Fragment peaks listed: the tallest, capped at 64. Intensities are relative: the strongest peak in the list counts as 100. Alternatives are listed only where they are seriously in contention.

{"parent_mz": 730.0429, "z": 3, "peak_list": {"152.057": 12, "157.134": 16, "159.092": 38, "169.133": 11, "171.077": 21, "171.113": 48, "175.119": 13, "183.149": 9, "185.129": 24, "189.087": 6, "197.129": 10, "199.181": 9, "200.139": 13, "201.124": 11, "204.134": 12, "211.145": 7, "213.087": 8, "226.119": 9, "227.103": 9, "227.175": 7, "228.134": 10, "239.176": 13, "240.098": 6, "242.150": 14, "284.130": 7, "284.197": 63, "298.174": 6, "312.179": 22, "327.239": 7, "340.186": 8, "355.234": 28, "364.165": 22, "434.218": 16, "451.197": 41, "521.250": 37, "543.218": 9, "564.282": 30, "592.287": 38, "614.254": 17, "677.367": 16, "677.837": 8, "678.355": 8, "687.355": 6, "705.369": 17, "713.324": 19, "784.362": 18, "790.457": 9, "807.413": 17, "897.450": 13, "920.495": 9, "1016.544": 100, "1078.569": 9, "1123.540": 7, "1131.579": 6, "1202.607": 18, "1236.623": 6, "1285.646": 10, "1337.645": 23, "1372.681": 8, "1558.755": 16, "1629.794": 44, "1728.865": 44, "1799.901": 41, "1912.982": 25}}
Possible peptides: no reliable match

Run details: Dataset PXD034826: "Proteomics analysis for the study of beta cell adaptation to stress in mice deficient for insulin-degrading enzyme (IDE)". Sample source (organism): Mus musculus. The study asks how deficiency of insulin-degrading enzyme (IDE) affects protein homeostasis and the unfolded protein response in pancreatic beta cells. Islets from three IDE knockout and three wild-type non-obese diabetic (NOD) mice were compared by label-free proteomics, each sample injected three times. The sample: strain: NOD; material: pancreatic islets. enzyme=trypsin. Data were collected on timsTOF. These are deconvoluted peaks, so an ion of higher charge, the precursor included, can appear at its 1+ m/z.